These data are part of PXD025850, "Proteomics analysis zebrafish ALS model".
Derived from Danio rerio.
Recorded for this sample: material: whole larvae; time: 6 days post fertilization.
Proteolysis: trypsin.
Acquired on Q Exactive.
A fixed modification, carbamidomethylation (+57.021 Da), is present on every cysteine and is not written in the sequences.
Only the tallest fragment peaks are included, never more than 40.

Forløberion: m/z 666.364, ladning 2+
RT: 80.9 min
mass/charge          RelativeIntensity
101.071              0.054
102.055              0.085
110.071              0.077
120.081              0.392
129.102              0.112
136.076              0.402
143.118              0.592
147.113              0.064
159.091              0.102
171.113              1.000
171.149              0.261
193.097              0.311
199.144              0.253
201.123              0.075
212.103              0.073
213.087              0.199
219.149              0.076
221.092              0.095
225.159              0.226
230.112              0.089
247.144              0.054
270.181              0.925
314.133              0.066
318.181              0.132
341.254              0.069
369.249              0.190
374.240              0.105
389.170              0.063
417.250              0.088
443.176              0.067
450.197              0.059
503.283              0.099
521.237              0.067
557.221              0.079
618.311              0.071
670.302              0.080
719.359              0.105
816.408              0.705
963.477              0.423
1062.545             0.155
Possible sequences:
#1 AVVVFPTDENLK (prob. 99%)
Theoretical neutral mass: 1330.7133 Da
Explained intensity: 74%
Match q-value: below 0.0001
From protein: Heterogeneous nuclear ribonucleoprotein U (hnrnpub, Q5RHQ7)
Neutral mass: 1330.713 Da
Peak identities:
m/z 147.11: y1
m/z 374.24: y3
m/z 503.28: y4
m/z 618.31: y5
m/z 719.36: y6
m/z 816.41: y7
m/z 963.48: y8
m/z 1062.55: y9
m/z 171.11: b2
m/z 270.18: b3
m/z 369.25: b4
m/z 129.10: y1-H2O
m/z 143.12: a2
m/z 341.25: a4
m/z 171.15: internal-VV-CO
m/z 199.14: internal-VV
m/z 219.15: internal-VF-CO
m/z 247.14: internal-VF
m/z 314.13: internal-PTD
m/z 443.18: internal-PTDE
m/z 557.22: internal-PTDEN
m/z 670.30: internal-PTDENL
m/z 102.06: imm. E
m/z 120.08: imm. F